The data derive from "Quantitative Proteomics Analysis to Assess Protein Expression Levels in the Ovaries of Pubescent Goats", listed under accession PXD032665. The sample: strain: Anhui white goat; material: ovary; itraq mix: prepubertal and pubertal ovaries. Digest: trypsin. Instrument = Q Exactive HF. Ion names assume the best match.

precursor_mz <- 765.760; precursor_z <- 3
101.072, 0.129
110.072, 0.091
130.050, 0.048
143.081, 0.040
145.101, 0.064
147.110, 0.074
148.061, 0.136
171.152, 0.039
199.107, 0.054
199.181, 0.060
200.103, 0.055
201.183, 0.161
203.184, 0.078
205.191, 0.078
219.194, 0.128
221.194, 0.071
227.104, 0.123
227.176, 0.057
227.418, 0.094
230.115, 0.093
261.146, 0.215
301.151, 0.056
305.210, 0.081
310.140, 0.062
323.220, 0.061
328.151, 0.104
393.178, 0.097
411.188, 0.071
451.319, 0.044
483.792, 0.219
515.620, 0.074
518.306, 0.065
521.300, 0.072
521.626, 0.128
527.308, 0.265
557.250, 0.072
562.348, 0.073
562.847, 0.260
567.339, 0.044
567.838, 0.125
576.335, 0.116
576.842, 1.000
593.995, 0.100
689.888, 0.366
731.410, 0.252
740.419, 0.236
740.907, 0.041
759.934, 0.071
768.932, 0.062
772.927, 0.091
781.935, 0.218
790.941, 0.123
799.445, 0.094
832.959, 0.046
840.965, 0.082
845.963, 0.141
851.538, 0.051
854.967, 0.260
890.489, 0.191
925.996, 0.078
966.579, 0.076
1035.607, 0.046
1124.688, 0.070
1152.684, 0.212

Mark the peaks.
| m/z | ion |
|---|---|
| 576.842 | b5^2 |
| 689.888 | b7^2 |
| 527.308 | b4^2 |
| 854.967 | b10^2 |
| 731.410 | b8-H2O^2 |
| 740.419 | b8^2 |
| 483.792 | b3^2 |
| 781.935 | b9-H2O^2 |
| 261.146 | y2 |
| 1152.684 | b5 |
| 890.489 | b11^2 |
| 845.963 | b10-H2O^2 |
| 148.061 | y1 |
| 101.072 | Q immonium |
| 567.838 | b5-H2O^2 |
| 227.104 | internal PE |
| 790.941 | b9^2 |
| 328.151 | internal PET |
| 230.115 | internal TQ |
| 305.210 | whole tag |
| 925.996 | b12^2 |
| 966.579 | b3 |
| 1124.688 | a5 |
| 518.306 | b4-H2O^2 |
| 310.140 | internal PET-H2O |
| 199.181 | internal IL-CO |
| 227.176 | internal IL |
| 301.151 | internal TQA |
| 200.103 | internal QA |
| 199.107 | internal PE-CO |
| 130.050 | y1-H2O |
| 1035.607 | b4-H2O |
| 143.081 | internal AA |

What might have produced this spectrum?
(+304.21)-NK(+304.21)DSVPETTQAAAILE (99%)

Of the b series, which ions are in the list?
b3, b4, b5, b7, b8, b9, b10, b11 and b12.

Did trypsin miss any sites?
1 found, after K2.